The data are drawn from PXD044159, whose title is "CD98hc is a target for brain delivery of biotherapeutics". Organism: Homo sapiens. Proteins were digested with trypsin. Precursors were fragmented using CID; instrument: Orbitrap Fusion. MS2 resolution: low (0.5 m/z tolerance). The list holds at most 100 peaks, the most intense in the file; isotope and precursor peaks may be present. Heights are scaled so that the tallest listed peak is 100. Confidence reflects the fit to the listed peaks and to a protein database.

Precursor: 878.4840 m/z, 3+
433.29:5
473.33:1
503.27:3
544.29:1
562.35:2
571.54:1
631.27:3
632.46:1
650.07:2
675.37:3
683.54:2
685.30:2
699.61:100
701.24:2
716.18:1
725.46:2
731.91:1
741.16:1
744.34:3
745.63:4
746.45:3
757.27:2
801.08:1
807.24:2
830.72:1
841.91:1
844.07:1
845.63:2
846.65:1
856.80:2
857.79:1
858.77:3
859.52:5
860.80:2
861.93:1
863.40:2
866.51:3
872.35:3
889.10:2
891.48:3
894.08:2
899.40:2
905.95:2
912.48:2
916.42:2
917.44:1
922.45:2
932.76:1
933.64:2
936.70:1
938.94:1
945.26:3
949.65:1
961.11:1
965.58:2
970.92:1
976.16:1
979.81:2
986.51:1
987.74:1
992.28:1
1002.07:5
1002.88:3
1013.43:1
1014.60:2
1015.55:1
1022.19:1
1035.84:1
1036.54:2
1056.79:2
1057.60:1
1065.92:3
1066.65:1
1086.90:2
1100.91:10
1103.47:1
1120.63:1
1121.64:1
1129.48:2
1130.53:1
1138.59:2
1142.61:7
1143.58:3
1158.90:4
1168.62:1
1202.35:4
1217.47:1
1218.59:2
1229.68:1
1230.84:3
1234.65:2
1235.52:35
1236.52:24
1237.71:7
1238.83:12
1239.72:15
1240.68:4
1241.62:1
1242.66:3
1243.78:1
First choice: (tmt)-SGEQIFTQ(deam)DVRPEQLLEGK(tmt) (70%) / (tmt)-SGEQIFTQDVRPEQLLEGK(tmt) at M+1 (10%) / something else (20%)
Source protein: Caskin-2 (CASKIN2, Q8WXE0); Position in protein: 471-489; Measured neutral mass: 2632.430 Da
Fragment matches for the first candidate: 433.29 (y2+), 562.35 (y3+), 675.37 (y4+), 1142.61 (y8+), 699.61 (y10++), 1002.07 (y15++), 503.27 (b3+), 631.27 (b4+), 744.34 (b5+), 891.48 (b6+), 859.52 (b13++), 1100.91 (b17++), 632.46 (b4+ isotope), 1143.58 (y8+ isotope)